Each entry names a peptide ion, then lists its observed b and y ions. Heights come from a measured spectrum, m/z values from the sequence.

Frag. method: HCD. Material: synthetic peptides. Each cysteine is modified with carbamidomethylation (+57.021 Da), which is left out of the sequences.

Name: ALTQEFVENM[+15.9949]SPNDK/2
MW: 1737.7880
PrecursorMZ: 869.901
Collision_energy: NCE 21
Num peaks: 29
147.1128 9 y1
185.1284 16 b2
262.1397 8 y2
286.1761 12 b3
376.1827 5 y3
414.2347 12 b4
473.2354 73 y4
543.2773 48 b5
560.2675 52 y5
663.2875 2 y11^2
690.3457 34 b6
707.3029 17 y6
727.3168 33 y12^2
777.8407 94 y13^2
789.4141 45 b7
821.3458 61 y7
834.3827 5 y14^2
918.4567 25 b8
950.3884 100 y8
1032.4996 8 b9
1049.4568 61 y9
1179.5350 26 b10
1196.5253 66 y10
1266.5671 25 b11
1325.5677 35 y11
1453.6263 9 y12
1477.6627 2 b13
1554.6741 6 y13
1592.6897 5 b14

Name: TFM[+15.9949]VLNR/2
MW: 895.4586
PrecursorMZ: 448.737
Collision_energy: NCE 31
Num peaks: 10
175.1190 14 y1
249.1234 22 b2
289.1619 12 y2
324.6785 6 y5^2
396.1588 11 b3
398.2127 12 y6^2
402.2459 36 y3
501.3144 77 y4
648.3497 100 y5
795.4182 6 y6

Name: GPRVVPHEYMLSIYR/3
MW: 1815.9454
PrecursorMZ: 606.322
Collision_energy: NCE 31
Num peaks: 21
175.1190 11 y1
255.1634 4 b5^2
303.6897 30 b6^2
338.1823 4 y2
372.2192 71 b7^2
436.7405 100 b8^2
451.2664 5 y3
509.3195 34 b5
518.2722 54 b9^2
538.2984 30 y4
583.7924 20 b10^2
640.3344 5 b11^2
651.3824 36 y5
654.8239 7 y10^2
683.8505 4 b12^2
743.4311 12 b7
782.4229 36 y6
872.4737 4 b8
945.4863 52 y7
1074.5288 32 y8
1211.5878 4 y9

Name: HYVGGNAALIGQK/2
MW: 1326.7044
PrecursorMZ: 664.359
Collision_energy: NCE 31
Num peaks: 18
147.1128 35 y1
275.1714 7 y2
301.1295 100 b2
332.1928 35 y3
385.6826 8 b8^2
400.1979 17 b3
442.2247 8 b9^2
445.2769 23 y4
558.3610 14 y5
699.3209 7 b7
770.3580 18 b8
871.4996 7 y9
883.4421 26 b9
928.5211 44 y10
996.5261 17 b10
1027.5895 85 y11
1053.5476 6 b11
1190.6528 27 y12

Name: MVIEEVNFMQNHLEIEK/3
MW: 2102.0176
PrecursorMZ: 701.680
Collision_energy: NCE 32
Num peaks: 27
147.1128 20 y1
231.1162 100 b2
276.1554 23 y2
344.2002 10 b3
389.2395 20 y3
473.2428 4 b4
505.7669 1 y8^2
518.2820 18 y4
571.2872 9 y9^2
602.2854 4 b5
631.3661 12 y5
644.8214 11 y10^2
701.3538 5 b6
701.8428 28 y11^2
751.3770 18 y12^2
768.4250 13 y6
815.8983 15 y13^2
880.4196 19 y14^2
882.4680 17 y7
936.9617 16 y15^2
986.4958 3 y16^2
1010.5266 16 y8
1141.5670 23 y9
1288.6354 14 y10
1402.6783 15 y11
1501.7468 4 y12
1630.7894 3 y13

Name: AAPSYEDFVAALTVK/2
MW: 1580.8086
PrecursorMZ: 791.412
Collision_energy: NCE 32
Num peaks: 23
143.0815 10 b2
147.1128 18 y1
240.1343 4 b3
246.1812 15 y2
327.1663 3 b4
347.2289 32 y3
460.3130 21 y4
490.2296 2 b5
531.3501 25 y5
602.3872 46 y6
619.2722 2 b6
628.3321 2 y11^2
701.4556 32 y7
720.3745 100 y13^2
755.8930 4 y14^2
848.5240 30 y8
881.3676 2 b8
963.5510 43 y9
980.4360 9 b9
1092.5935 41 y10
1255.6569 36 y11
1342.6890 39 y12
1439.7417 8 y13

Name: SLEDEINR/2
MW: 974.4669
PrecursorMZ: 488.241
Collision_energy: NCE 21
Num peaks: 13
175.1190 2 y1
201.1234 61 b2
289.1619 10 y2
330.1660 10 b3
388.1827 9 y6^2
402.2459 10 y3
444.7247 7 y7^2
445.1929 2 b4
531.2885 9 y4
574.2355 3 b5
646.3155 36 y5
687.3196 1 b6
775.3581 100 y6

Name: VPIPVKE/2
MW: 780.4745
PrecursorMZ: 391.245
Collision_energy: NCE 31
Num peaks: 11
148.0604 5 y1
197.1284 28 b2
236.6419 3 y4^2
276.1554 56 y2
310.2125 3 b3
341.7103 9 y6^2
375.2238 8 y3
407.2653 4 b4
472.2766 100 y4
585.3607 12 y5
682.4134 7 y6

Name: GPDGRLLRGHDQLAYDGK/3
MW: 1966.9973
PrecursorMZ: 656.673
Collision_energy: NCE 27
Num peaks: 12
147.1128 11 y1
204.1343 84 y2
319.1612 11 y3
482.2245 5 y4
587.8074 42 b11^2
651.8367 5 b12^2
708.3787 11 b13^2
743.8973 21 b14^2
794.4043 5 y7
825.4290 16 b15^2
882.9424 100 b16^2
911.4532 16 b17^2

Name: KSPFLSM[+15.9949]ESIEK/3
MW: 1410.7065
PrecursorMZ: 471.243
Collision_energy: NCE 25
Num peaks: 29
147.1128 22 y1
157.0972 1 b3^2
216.1343 8 b2
276.1554 15 y2
287.1734 4 b5^2
313.1870 4 b3
330.6894 8 b6^2
376.6784 20 y6^2
389.2395 10 y3
404.2071 6 b7^2
420.1944 55 y7^2
460.2554 91 b4
468.7284 3 b8^2
476.2715 38 y4
476.7364 9 y8^2
512.2444 3 b9^2
550.2706 2 y9^2
573.3395 56 b5
598.7970 12 y10^2
605.3141 100 y5
633.3077 6 b11^2
642.3130 2 y11^2
660.3715 14 b6
752.3495 49 y6
807.4069 5 b7
839.3815 63 y7
936.4495 2 b8
952.4656 2 y8
1023.4816 2 b9